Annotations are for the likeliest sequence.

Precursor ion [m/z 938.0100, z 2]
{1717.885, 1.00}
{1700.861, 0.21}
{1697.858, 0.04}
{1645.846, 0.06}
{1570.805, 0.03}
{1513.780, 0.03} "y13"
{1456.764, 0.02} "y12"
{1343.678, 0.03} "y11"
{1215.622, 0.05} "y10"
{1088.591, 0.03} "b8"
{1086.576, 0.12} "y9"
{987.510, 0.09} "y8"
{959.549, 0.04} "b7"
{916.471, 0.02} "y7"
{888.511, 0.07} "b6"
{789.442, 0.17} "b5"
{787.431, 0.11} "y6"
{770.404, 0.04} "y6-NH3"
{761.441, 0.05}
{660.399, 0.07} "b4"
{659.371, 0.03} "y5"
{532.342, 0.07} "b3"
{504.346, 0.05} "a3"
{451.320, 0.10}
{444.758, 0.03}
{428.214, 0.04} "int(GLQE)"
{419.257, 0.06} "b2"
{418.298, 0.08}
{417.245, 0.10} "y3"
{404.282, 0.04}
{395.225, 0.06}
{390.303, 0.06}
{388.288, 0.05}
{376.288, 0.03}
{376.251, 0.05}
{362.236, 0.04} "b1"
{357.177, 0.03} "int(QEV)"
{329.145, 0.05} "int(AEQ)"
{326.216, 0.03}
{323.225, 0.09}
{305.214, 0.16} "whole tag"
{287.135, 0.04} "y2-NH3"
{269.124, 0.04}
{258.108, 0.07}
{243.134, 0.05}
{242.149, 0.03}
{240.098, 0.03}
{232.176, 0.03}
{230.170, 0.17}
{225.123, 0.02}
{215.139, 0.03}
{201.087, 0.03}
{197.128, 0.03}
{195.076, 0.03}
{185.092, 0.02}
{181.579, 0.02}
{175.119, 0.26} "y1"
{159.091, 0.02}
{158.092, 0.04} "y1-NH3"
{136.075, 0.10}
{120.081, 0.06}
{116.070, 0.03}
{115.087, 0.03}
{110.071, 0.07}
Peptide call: [+304.2071]-GGLQEVAEQLELER, high
Modifications: a TMTpro tag on the N-terminus
Theoretical neutral mass: 1874.0070 Da
Error: -0.8 ppm
Matched intensity: 39%
Bonds covered: 11 of 13
Protein match: CCR4-NOT transcription complex subunit 7 (Cnot7, Q60809)
Protein's organism: Mus musculus
Measured neutral mass: 1874.005 Da
Residues the ladder does not order: L10-E11, L12-E13

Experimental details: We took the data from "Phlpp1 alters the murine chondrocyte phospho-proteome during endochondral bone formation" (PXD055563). Sample origin: Mus musculus. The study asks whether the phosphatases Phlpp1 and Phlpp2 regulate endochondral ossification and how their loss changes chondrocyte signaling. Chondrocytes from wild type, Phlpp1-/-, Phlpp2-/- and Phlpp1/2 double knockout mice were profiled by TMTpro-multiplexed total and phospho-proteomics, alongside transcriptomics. Sample details: material: chondrocytes; extract: total protein (unenriched); fraction: 06. The enzyme used for digestion was trypsin. Instrument of acquisition: Orbitrap Fusion Lumos.